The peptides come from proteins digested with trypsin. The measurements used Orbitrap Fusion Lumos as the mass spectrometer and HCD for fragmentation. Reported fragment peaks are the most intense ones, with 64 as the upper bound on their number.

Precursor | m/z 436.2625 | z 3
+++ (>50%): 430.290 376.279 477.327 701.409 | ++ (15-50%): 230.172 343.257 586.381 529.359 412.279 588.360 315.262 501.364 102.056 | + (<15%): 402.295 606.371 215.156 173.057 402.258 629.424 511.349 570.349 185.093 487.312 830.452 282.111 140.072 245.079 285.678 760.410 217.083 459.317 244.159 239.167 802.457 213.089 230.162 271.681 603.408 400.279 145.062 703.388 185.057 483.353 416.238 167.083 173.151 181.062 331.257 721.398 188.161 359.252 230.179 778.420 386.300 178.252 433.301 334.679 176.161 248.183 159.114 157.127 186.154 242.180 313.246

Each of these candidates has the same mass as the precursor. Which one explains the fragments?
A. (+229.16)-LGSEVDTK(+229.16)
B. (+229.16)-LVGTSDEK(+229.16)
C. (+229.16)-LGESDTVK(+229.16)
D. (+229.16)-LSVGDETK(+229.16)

(+229.16)-LSVGDETK(+229.16), candidate D. A count of matched b and y ions gives 7 for A, 3 for B, 3 for C and 12 for D.

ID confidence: very strong, 99%
Labelled peaks: 430.290 b2 | 376.279 y1 | 477.327 y2 | 701.409 b5 | 230.172 intact tag | 343.257 b1 | 586.381 b4 | 529.359 b3 | 412.279 b2-H2O | 588.360 y3-H2O | 315.262 a1 | 501.364 a3 | 102.056 Imm-E | 402.295 a2 | 606.371 y3 | 173.057 internal GD | 511.349 b3-H2O | 830.452 b6 | 245.079 internal DE | 760.410 y5-H2O | 217.083 internal DE-CO | 459.317 y2-H2O | 239.167 y2(2+) | 802.457 a6 | 230.162 y2-H2O(2+) | 145.062 internal GD-CO | 703.388 y4-H2O | 721.398 y4 | 359.252 y1-NH3 | 778.420 y5